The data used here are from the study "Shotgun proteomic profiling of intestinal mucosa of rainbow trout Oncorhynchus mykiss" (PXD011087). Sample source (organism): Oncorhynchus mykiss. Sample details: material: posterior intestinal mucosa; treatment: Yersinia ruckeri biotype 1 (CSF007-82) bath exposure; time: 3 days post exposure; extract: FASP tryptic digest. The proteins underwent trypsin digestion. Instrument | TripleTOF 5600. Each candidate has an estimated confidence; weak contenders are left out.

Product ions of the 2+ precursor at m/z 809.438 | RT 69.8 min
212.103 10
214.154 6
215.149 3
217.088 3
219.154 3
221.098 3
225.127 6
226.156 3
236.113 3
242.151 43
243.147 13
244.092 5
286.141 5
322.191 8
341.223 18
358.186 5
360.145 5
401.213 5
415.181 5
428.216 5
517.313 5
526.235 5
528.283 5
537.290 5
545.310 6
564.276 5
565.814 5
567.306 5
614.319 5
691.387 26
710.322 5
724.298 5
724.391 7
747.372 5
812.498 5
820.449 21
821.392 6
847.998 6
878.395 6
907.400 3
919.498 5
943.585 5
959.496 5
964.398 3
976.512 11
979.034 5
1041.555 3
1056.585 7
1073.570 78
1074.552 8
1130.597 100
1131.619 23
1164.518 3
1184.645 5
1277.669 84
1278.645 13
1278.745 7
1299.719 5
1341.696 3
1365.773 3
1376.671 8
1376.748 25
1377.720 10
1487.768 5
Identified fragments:
- y2, 322.191
- y6, 691.387
- y8, 919.498
- y9, 976.512
- y10, 1073.570
- y10^2, 537.290
- y11, 1130.597
- y12, 1277.669
- y13, 1376.748
- b2, 242.151
- b3, 341.223
- b5, 545.310
- y9-17, 959.496
- y14-17, 1487.768
- b2-17, 225.127
- b5-17, 528.283
- a2, 214.154
- a5, 517.313
- internal-GPG, 212.103
- internal-GVE, 286.141
Proposed sequence: IQVFGPGVEGQALFR
Confidence: 0.99
Alternatives: none
Elemental formula: C75H116N20O20
Share of listed intensity explained: 63%
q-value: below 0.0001
Observed mass: 1616.861 Da
Residues whose order the peaks leave open: I1-Q2, V8-E9, G10-L13, F14-R15